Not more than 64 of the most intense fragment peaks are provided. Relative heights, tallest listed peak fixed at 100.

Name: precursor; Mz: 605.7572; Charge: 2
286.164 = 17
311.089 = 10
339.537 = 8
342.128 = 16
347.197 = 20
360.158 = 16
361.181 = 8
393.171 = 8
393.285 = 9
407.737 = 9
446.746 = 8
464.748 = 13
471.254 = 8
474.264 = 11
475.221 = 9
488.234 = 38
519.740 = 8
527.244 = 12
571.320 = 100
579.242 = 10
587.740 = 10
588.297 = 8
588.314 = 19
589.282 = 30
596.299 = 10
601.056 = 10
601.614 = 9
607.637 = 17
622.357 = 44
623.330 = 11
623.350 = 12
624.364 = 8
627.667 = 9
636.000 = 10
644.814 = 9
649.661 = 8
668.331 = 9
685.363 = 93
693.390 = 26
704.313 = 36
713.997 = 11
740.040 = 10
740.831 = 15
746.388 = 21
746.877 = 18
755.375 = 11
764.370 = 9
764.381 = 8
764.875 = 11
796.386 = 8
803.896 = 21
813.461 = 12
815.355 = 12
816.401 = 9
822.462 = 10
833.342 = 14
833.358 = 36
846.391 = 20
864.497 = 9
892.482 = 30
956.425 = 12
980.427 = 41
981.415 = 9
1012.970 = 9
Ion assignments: b3-H2O = 360.16, y4 = 488.23, y5 = 589.28, y6 = 704.31, y7-H2O = 815.36, y7 = 833.36, y8 = 980.43
Peptide matches: {"ETFEDTPEDK": 0.99}
Elemental formula: C51H75N11O23; Monoisotopic mass: 1209.5037 Da; Precursor error: -3.2 ppm; Share of listed intensity explained: 19%; Source protein: Transcription regulator TrmB N-terminal domain-containing protein (NEF87_000855, A0ABY6HMF9); Species: Candidatus Lokiarchaeum; Neutral mass: 1209.500 Da; Order not fixed by the main ion series: E1-T2, P7-K10

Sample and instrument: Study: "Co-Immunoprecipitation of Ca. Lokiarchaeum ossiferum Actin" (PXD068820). This one is from Candidatus Lokiarchaeum ossiferum. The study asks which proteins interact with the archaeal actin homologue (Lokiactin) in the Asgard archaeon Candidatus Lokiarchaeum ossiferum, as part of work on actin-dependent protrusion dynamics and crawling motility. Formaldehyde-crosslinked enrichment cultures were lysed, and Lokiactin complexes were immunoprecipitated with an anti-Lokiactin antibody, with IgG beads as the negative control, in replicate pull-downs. Sample conditions: material: formaldehyde-crosslinked cell lysate; treatment: anti-Lokiactin antibody pull-down; extract: immunoprecipitation, on-bead digest. For digestion, trypsin was used. Run on timsTOF HT.